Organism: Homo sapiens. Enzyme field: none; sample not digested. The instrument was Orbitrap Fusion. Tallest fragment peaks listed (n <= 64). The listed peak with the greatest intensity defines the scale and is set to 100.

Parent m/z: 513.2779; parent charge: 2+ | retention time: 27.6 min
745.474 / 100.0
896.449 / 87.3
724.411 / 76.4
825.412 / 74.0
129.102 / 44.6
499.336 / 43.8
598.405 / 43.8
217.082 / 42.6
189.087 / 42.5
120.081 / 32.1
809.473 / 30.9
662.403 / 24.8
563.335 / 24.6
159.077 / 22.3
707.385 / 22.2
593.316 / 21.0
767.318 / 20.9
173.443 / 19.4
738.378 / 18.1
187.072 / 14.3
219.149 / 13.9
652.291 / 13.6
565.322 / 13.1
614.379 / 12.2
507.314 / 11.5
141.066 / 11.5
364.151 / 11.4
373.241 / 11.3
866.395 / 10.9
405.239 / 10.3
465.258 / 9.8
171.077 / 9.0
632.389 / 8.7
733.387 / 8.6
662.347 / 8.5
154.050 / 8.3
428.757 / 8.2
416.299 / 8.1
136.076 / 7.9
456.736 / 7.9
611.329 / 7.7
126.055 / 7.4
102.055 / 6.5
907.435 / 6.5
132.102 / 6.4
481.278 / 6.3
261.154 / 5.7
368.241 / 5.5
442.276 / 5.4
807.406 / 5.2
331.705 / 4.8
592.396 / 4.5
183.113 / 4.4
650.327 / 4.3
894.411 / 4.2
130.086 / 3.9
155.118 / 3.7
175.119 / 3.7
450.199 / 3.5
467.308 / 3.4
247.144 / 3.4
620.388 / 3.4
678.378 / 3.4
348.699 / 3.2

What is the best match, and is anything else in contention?
SEFVM[Oxidation]RKI
Assignment confidence: very high, 99%

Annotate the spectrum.
102.06 immonium E, 120.08 immonium F, 132.10 y1, 189.09 a2, 217.08 b2, 331.71 y5^2+, 364.15 b3, 373.24 y6-CH4SO^2+, 405.24 y6^2+, 416.30 y3, 481.28 p-CH4SO^2+, 499.34 y4-CH4SO, 563.34 y4, 598.41 y5-CH4SO, 662.40 y5, 745.47 y6-CH4SO, 809.47 y6

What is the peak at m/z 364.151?
At m/z 364.151: b3, corresponding to the first 3 residues (SEF), charge 1+.

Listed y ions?
y1, y3, y4, y5 and y6.

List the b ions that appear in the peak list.
b2 and b3.

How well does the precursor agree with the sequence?
The calculated m/z is 513.2761, so the error is +3.6 ppm.